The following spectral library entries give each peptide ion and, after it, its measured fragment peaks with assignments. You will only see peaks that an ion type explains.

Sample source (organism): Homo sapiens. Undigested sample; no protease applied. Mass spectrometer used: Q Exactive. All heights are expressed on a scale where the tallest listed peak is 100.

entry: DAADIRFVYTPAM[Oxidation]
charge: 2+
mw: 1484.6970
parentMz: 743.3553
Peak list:
136.076:12 (imm Y)
166.054:48 (y1)
169.097:14 (int PA)
187.071:9 (b2)
199.107:6 (int TP)
237.090:16 (y2)
265.117:5 (int YT)
270.146:7 (y3-CH4SO)
334.143:100 (y3)
435.194:9 (y4)
1051.520:26 (b9)
1124.568:20 (a10)
1134.557:19 (b10-H2O)
1135.544:16 (b10-NH3)
1152.568:86 (b10)
Reliability: firm, 99%

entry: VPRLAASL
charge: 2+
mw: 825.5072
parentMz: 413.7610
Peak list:
132.102:47 (y1)
159.076:3 (int AS)
169.133:2 (a2)
197.128:2 (b2)
219.134:45 (y2)
254.160:3 (int PR)
353.229:3 (b3)
438.282:3 (int PRLA)
466.315:3 (b4)
509.355:3 (a5)
537.350:33 (b5)
580.393:47 (a6)
596.349:24 (int PRLAAS)
608.388:100 (b6)
630.393:13 (y6)
667.425:40 (a7)
677.409:40 (b7-H2O)
695.418:93 (b7)
709.437:28 (y7-H2O)
727.445:100 (y7)
Reliability: firm, 99%